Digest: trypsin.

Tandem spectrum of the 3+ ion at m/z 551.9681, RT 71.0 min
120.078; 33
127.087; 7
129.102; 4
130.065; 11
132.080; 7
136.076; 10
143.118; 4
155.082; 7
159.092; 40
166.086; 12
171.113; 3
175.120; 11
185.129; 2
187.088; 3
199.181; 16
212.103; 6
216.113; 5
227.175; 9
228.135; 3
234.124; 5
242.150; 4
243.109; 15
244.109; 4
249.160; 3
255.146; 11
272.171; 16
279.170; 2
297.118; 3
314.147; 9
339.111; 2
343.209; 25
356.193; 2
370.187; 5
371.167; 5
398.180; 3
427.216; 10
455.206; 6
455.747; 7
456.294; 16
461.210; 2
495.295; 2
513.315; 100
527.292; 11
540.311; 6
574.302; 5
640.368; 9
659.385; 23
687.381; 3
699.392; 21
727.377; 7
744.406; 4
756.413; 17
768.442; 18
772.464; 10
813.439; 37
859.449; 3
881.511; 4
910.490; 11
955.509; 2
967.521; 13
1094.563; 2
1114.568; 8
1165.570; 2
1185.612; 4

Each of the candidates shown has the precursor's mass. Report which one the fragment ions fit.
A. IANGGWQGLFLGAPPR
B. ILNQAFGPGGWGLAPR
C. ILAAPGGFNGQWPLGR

Choice B, ILNQAFGPGGWGLAPR.

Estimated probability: 0.99
Fragment matches:
120.078 imm F
127.087 internal-GP-CO
143.118 internal-GL-CO
155.082 internal-GP
159.092 imm W
171.113 internal-GL
175.120 y1+
185.129 internal-LA
199.181 a2+
212.103 internal-GPG
216.113 internal-GW-CO
227.175 b2+
228.135 internal-LN
242.150 internal-GLA
243.109 internal-NQ
244.109 internal-GW
255.146 y2-NH3+
272.171 y2+
314.147 internal-NQA
343.209 y3+
356.193 internal-LNQ
398.180 internal-PGGW
455.206 internal-PGGWG
455.747 y9++
456.294 y4+
513.315 y5+
540.311 b5+
659.385 a6+
687.381 b6+
699.392 y6+
727.377 b7-NH3+
744.406 b7+
756.413 y7+
813.439 y8+
910.490 y9+
955.509 b10+
967.521 y10+
1114.568 y11+
1185.612 y12+